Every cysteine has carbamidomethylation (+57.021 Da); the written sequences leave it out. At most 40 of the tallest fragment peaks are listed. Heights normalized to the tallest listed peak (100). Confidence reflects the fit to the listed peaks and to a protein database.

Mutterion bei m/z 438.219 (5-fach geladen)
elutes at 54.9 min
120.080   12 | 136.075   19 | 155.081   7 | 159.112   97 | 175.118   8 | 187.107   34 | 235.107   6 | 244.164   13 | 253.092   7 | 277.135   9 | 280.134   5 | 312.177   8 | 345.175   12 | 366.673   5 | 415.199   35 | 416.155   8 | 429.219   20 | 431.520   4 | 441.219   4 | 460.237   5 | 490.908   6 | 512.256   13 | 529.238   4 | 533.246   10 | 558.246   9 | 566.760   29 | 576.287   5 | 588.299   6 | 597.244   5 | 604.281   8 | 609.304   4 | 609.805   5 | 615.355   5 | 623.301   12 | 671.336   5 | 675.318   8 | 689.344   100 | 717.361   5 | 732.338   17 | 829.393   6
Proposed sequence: FRDNAIYHDILPGYAEHR - 0.99
Formula: C99H143N29O28
Intensity explained: 42%
Precursor neutral mass: 2186.059 Da
Residues the ladder does not order: F1-N4, Y7-D9
Ion assignments:
120.080   12 [imm. F] | 136.075   19 [imm. Y] | 155.081   7 [?] | 159.112   97 [?] | 175.118   8 [y1] | 187.107   34 [?] | 235.107   6 [?] | 244.164   13 [?] | 253.092   7 [?] | 277.135   9 [y7(3+)] | 280.134   5 [?] | 312.177   8 [y2] | 345.175   12 [?] | 366.673   5 [y6(2+)] | 415.199   35 [y7(2+)] | 416.155   8 [internal YHD] | 429.219   20 [?] | 431.520   4 [?] | 441.219   4 [y3] | 460.237   5 [?] | 490.908   6 [y12(3+)] | 512.256   13 [y4] | 529.238   4 [internal IYHD] | 533.246   10 [b4] | 558.246   9 [b9-NH3(2+)] | 566.760   29 [b9(2+)] | 576.287   5 [a5] | 588.299   6 [?] | 597.244   5 [?] | 604.281   8 [b5] | 609.304   4 [?] | 609.805   5 [?] | 615.355   5 [?] | 623.301   12 [b10(2+)] | 671.336   5 [b11-NH3(2+)] | 675.318   8 [y5] | 689.344   100 [?] | 717.361   5 [b6] | 732.338   17 [y6] | 829.393   6 [y7]

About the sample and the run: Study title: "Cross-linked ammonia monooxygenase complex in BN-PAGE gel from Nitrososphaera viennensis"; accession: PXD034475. Derived from Nitrososphaera viennensis EN76. Conditions of this sample: strain: EN76; material: membrane protein complex (ammonia monooxygenase band); treatment: DSSO cross-linking; medium: freshwater medium with ammonium chloride and pyruvate, continuous culture; extract: DDM membrane extract, BN-PAGE band 7. Digested with trypsin. Fragmentation: HCD; instrument: Q Exactive HF.